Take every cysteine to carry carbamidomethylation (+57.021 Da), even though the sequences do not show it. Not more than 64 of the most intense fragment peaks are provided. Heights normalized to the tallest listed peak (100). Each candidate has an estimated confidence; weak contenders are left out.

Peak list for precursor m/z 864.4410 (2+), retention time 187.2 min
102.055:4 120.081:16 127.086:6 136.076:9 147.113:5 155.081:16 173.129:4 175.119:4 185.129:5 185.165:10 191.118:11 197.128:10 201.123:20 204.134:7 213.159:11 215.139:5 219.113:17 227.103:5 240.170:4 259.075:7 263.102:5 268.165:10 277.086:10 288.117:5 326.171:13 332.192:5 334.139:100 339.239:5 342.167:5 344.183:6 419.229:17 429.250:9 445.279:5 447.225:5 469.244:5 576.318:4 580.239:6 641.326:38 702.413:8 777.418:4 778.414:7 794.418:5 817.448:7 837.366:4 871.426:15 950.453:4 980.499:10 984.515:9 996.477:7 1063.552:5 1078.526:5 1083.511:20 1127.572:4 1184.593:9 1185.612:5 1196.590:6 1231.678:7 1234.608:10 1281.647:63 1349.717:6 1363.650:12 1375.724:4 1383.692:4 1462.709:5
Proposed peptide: AFDIPGFYDSGLLQGK, 99%
Molecular formula: C81H118N18O24
Share of listed intensity explained: 58%
Cleavages seen: 12 of 15
Source protein: Ribosyldihydronicotinamide dehydrogenase [quinone] (NQO2, P16083)
Position in protein: 126-141
Organism: Homo sapiens
Measured neutral mass: 1726.867 Da
Peak annotations: immonium F at 120.081; internal PG-CO at 127.086; immonium Y at 136.076; y1 at 147.113; internal PG at 155.081; a2 at 191.118; y2 at 204.134; b2 at 219.113; internal FD at 263.102; internal IPG at 268.165; internal DIP at 326.171; y3 at 332.192; b3 at 334.139; a4 at 419.229; y4 at 445.279; b4 at 447.225; internal PGFYD at 580.239; y12²⁺ at 641.326; y7 at 702.413; y8 at 817.448; y9 at 980.499; y10 at 1127.572; y11 at 1184.593; y12 at 1281.647

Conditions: Organism: Homo sapiens. The study characterizes the proteome of organ-confined prostate tumors and adjacent non-malignant prostate tissue from formalin-fixed paraffin-embedded radical prostatectomy specimens. Each sample was spiked with a Super-SILAC reference and fractionated before LC-MS/MS; this part holds a subset of the tumor and non-malignant samples. Fragmented using HCD.